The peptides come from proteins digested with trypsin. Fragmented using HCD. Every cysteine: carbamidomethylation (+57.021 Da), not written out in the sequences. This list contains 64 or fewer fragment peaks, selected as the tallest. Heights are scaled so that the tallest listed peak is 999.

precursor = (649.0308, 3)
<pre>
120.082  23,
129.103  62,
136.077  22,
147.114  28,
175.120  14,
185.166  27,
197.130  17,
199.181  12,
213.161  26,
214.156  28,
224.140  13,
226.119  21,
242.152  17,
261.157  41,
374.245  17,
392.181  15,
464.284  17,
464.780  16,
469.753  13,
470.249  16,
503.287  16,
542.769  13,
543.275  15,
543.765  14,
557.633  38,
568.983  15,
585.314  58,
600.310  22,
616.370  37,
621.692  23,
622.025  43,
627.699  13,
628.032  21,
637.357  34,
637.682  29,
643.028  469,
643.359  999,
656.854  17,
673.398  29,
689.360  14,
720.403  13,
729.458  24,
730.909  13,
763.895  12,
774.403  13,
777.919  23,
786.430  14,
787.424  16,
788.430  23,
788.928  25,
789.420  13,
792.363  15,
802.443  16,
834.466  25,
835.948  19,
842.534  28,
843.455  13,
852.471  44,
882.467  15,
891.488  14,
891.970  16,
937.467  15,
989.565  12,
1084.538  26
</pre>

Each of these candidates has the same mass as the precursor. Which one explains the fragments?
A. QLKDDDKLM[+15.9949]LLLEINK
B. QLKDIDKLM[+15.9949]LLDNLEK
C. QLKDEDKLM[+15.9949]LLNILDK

A. Matches (b and y ions) = 15 for A, 6 for B and 5 for C.

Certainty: confident
Labelled peaks: 147.114 y1, 261.157 y2, 374.245 y3, 503.287 y4, 616.370 y5, 729.458 y6, 842.534 y7, 989.565 y8, 673.398 y11(2+), 730.909 y12(2+), 788.430 y13(2+), 852.471 y14(2+), 242.152 b2, 600.310 b5, 786.430 b13(2+), 129.103 y1-18, 843.455 y14-18(2+), 224.140 b2-18, 469.753 b8-18(2+), 470.249 b8-17(2+), 543.275 b9-18(2+), 543.765 b9-17(2+), 656.854 b11-17(2+), 777.919 b13-17(2+), 834.466 b14-17(2+), 891.488 b15-17(2+), 214.156 a2, 627.699 parent-64(3+), 643.028 parent-18(3+), 643.359 parent-17(3+), 628.032 parent-64(3+)+i, 788.928 y13(2+)+i